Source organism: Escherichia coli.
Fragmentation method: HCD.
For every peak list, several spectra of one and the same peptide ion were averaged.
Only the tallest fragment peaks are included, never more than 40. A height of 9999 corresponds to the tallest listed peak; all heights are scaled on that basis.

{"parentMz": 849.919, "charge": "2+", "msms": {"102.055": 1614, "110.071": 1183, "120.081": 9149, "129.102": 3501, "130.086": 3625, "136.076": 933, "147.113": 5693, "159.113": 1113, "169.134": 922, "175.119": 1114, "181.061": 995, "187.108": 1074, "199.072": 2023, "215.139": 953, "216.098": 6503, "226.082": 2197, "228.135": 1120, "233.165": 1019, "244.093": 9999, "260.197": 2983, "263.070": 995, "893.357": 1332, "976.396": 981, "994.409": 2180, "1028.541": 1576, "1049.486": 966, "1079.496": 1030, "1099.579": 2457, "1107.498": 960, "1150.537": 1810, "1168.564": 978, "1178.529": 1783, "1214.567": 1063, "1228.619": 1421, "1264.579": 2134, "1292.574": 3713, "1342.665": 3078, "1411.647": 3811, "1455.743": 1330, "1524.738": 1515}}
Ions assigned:
y1: 147.11
y2: 260.20
y9: 1028.54
y10: 1099.58
y11: 1228.62
y12: 1342.67
y13: 1455.74
b2: 244.09
b8: 893.36
b9: 994.41
b10: 1107.50
b11: 1178.53
b12: 1292.57
y1-H2O: 129.10
y1-NH3: 130.09
b2-H2O: 226.08
b9-H2O: 976.40
a2: 216.10
a10: 1079.50
a11: 1150.54
a12: 1264.58
int. TL: 215.14
int. LN: 228.14
Imm-E: 102.06
Imm-F: 120.08
Shortlist:
- NELNEAAETLANFLK with a sodium ion in place of a proton (+21.982 Da) (unlocalised) (prob. 99%)
Source protein: Phosphoheptose isomerase (gmhA, P63224)
Residues: 8-22
Protein's organism: Escherichia coli